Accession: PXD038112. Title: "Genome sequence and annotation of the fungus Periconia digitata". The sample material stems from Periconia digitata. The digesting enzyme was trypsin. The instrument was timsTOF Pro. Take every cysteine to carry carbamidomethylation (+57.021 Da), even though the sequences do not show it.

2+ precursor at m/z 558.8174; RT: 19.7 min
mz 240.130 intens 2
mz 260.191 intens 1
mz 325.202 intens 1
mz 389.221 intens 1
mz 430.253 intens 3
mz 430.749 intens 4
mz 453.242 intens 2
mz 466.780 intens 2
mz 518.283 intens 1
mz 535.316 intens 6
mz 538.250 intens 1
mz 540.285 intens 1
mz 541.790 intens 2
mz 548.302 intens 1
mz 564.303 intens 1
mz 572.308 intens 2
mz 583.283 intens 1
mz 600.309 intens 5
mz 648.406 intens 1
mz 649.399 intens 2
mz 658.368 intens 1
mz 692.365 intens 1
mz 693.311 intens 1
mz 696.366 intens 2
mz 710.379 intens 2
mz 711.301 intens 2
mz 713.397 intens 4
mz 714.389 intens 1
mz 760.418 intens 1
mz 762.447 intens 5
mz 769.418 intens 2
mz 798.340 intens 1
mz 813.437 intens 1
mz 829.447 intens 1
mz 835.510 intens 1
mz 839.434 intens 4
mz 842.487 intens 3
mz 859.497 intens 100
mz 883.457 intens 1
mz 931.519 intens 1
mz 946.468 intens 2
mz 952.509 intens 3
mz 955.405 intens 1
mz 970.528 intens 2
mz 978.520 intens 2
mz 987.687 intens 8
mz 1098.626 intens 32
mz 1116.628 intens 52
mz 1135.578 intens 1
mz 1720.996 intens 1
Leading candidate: EKPNLQFLK, near certain
Modifications: none; Intensity explained: 68%; Cleavages seen: 7 of 8; Protein match: Serine/threonine-protein phosphatase (PDIGIT_LOCUS2691, A0A9W4U607); Species: Periconia digitata
Peak identities:
240.13  b2-H2O
260.19  y2
430.25  y7(2+)
453.24  PNLQ internal
535.32  y4
564.30  b5-H2O
600.31  PNLQF internal
648.41  y5
692.37  b6-H2O
710.38  b6
713.40  PNLQFL internal
762.45  y6
839.43  b7-H2O
859.50  y7
952.51  b8-H2O
970.53  b8
1116.63  p